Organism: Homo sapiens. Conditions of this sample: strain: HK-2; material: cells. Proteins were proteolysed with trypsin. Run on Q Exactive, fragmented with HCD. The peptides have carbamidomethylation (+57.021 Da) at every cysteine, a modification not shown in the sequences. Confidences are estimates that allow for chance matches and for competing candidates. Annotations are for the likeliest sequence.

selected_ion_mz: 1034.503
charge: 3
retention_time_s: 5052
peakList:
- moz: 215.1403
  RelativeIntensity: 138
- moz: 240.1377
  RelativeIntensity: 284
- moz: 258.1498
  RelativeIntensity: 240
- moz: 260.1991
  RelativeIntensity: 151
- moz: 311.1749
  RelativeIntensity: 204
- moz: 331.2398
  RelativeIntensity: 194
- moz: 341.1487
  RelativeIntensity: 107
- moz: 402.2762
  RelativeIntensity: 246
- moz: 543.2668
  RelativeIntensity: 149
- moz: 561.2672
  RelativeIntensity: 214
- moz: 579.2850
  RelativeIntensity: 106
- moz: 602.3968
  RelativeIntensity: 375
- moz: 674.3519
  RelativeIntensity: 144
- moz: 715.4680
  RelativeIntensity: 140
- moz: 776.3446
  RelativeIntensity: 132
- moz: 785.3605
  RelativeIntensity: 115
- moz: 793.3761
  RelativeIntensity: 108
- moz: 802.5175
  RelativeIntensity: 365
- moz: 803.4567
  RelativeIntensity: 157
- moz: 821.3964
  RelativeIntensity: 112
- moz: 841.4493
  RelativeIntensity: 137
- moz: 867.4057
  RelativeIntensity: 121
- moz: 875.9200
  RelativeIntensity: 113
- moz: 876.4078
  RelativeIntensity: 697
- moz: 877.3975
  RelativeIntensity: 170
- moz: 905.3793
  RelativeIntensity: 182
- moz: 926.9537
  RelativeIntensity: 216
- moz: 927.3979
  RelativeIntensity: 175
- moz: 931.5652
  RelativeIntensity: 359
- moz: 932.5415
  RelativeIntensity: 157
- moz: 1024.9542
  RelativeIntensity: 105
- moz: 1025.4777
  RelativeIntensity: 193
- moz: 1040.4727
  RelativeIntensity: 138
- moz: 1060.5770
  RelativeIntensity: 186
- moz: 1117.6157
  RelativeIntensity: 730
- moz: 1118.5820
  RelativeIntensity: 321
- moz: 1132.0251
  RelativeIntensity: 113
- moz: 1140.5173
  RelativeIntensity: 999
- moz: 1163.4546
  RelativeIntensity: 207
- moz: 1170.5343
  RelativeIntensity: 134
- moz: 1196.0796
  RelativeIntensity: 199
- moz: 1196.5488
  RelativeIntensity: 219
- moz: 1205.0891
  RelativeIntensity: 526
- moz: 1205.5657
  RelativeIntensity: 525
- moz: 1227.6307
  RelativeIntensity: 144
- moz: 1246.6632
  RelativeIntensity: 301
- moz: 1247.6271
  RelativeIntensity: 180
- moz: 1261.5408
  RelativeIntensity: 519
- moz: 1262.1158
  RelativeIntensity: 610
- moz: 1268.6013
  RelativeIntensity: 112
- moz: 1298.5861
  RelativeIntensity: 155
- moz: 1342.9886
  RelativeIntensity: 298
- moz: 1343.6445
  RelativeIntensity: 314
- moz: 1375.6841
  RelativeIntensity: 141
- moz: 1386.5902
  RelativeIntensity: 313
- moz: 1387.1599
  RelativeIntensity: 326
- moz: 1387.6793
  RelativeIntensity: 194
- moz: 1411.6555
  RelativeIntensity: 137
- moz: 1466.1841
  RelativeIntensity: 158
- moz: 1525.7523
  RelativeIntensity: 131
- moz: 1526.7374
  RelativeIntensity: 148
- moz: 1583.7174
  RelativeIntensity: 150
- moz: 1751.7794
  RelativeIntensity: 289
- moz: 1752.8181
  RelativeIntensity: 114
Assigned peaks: no ion series assigned
Rank 1: no peptide assigned